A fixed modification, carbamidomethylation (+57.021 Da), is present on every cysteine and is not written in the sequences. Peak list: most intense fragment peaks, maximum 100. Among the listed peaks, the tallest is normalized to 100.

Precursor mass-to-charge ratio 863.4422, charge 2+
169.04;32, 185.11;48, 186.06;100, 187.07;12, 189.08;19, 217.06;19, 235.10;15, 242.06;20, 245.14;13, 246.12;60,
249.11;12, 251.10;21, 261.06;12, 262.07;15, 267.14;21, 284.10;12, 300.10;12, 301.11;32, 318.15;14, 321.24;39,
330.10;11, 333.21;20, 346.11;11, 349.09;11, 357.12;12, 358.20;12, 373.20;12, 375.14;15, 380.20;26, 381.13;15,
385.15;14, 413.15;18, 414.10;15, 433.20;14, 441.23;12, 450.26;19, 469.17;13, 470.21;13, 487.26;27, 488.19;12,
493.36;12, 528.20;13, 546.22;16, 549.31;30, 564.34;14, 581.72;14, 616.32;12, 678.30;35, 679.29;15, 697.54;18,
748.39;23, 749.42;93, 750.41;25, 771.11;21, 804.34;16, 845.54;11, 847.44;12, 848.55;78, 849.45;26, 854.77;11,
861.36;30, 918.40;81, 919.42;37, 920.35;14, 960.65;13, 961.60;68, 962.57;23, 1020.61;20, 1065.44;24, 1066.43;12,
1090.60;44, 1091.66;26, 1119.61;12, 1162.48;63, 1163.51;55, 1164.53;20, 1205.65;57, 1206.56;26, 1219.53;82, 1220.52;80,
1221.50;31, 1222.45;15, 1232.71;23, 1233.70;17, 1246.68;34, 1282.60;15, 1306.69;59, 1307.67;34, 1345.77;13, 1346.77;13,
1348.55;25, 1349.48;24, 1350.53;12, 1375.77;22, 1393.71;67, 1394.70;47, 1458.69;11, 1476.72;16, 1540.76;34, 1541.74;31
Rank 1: GQFSTDELVAEVEK(+8)R(+10)
Confidence: 99%
PTMs: a heavy SILAC label on K14 and a heavy SILAC label on R15 | Monoisotopic mass: 1724.8700 Da | Mass error: -0.1 ppm | Share of listed intensity explained: 42% | Observed mass: 1724.870 Da
Peak identities: b2-NH3 at 169.04, y1 at 185.11, b2 at 186.06, y2 at 321.24, b3 at 333.21, y3-NH3 at 433.20, y3 at 450.26, y4 at 549.31, y5 at 678.30, y5 13C at 679.29, y12 2+ at 697.54, y6 at 749.42, y6 13C at 750.41, y13 2+ at 771.11, y7 at 848.55, y7 13C at 849.45, b8-NH3 at 861.36, y8 at 961.60, y8 13C at 962.57, y9 at 1090.60, y9 13C at 1091.66, y10 at 1205.65, y10 13C at 1206.56, y11 at 1306.69, y11 13C at 1307.67, y12 at 1393.71, y12 13C at 1394.70, y13 at 1540.76

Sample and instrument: Source organism: Homo sapiens. Acquired on Orbitrap Fusion. Expect fragment mass errors of up to 0.5 m/z.